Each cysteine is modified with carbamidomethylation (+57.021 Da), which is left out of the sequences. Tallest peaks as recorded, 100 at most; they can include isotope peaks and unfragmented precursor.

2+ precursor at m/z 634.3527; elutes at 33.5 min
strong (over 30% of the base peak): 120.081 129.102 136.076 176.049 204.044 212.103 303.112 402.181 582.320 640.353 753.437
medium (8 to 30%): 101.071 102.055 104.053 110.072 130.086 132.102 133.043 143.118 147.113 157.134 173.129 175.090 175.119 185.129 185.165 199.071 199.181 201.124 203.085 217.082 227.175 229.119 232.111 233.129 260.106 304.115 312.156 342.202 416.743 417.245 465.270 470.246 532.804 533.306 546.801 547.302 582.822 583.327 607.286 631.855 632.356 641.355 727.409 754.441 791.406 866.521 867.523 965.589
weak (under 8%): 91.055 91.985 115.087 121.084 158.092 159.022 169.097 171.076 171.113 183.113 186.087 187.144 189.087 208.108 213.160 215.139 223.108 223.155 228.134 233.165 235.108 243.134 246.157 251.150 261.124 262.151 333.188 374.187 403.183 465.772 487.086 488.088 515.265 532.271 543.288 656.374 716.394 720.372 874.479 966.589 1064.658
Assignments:
- y(1), 175.119
- y(2), 262.151
- y(3), 333.188
- y(4), 470.246
- y(6), 640.353
- y(7), 753.437
- y(8), 866.521
- y(9), 965.589
- y(10), 1064.658
- b(1), 204.044
- b(2), 303.112
- b(3), 402.181
- b(4), 515.265
- y(1)-NH3, 158.092
- a(1), 176.049
- a(3), 374.187
- imm H, 110.072
- imm C(cam), 133.043
- b(2) isotope, 304.115
- b(3) isotope, 403.183
- y(6) isotope, 641.355
- y(7) isotope, 754.441
- y(8) isotope, 867.523
- y(9) isotope, 966.589
Matches:
1) (carb)-CVVLLGLHASR (0.90)
PTMs: carbamylation on the N-terminus
Chemical formula: C54H94N18O15S
Calculated monoisotopic mass: 1266.6867 Da
Precursor mass error: +3.3 ppm
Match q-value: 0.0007
Protein match: Acetolactate synthase AlsS (alsS, A0ABR9Z5L6)
Protein's organism: Vibrio anguillarum
Observed mass: 1266.691 Da
Residues whose order the peaks leave open: G6-L7

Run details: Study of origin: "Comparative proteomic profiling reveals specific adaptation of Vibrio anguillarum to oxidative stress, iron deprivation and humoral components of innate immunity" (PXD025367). Sample from Vibrio anguillarum. The study examines how the fish pathogen Vibrio anguillarum adapts its proteome to conditions mimicking vibriosis: growth phase, oxidative stress, iron limitation and exposure to salmon serum (complement). Cell pellets and secretomes were profiled by label-free proteomics. Peptides were produced with trypsin as the protease. Instrument and fragmentation method: Q Exactive, HCD.